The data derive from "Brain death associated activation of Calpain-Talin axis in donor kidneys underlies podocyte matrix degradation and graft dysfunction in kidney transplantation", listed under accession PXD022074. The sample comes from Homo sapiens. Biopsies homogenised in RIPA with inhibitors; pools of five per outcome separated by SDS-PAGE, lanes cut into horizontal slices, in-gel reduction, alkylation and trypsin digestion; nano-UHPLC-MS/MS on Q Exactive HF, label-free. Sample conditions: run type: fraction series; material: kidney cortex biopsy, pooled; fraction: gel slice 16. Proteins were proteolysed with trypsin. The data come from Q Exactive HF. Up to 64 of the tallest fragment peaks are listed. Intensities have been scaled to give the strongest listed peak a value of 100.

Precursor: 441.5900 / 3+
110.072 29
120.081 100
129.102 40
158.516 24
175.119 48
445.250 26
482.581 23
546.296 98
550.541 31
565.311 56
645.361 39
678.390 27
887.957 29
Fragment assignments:
- 175.119: y1 +R
- 445.250: y4 +NGV
- 546.296: y5 +T
- 645.361: y6 +V
- 565.311: b5
- 678.390: b6 +L
- 120.081: imm F
Interpretation: KAFFALVTNGVR - highly likely, 90%
PTMs: none
Mass error: -1.9 ppm
Share of listed intensity explained: 69%
Bonds covered: 5 of 11
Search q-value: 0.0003
Species: Homo sapiens
Precursor neutral mass: 1321.748 Da